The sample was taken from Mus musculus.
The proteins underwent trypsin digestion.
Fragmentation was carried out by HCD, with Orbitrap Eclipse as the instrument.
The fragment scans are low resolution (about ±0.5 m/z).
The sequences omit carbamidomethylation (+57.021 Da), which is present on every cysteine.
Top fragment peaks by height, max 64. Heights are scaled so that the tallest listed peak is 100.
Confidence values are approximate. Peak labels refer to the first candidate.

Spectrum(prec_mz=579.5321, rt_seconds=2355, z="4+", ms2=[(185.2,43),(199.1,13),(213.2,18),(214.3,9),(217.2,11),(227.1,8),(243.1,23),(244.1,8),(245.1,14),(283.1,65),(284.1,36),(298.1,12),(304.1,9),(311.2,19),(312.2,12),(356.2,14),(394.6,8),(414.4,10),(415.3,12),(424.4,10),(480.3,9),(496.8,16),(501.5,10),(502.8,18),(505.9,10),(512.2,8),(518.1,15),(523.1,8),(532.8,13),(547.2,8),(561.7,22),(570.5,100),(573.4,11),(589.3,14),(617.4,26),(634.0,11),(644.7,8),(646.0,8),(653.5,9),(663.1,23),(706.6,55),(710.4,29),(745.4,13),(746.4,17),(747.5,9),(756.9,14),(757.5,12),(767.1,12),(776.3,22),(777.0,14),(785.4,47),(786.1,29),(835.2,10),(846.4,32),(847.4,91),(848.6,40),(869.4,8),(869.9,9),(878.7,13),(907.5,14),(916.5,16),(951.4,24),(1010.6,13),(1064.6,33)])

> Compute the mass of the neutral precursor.
The neutral mass is 2314.099 Da, from (m/z − 1.00728) × 4.

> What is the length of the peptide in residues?
Its length is 21 residues.

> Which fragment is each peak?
{"480.3": "y4", "394.6": "y6^2", "570.5": "y9^2", "663.1": "y11^2", "706.6": "y12^2", "756.9": "y13^2", "785.4": "y14^2", "835.2": "y15^2", "878.7": "y16^2", "245.1": "b2", "746.4": "b7", "227.1": "b2-H2O", "747.5": "b7 isotope"}

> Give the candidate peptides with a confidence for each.
EDVSESVGTSGQRPVFCPVHK, probability 99%

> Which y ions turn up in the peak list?
y4, y6, y9, y11, y12, y13, y14, y15 and y16.

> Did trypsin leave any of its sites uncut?
No, none.

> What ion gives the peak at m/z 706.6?
The signal at m/z 706.6 is annotated y12^2: the last 12 residues (SGQRPVFCPVHK), charge 2+.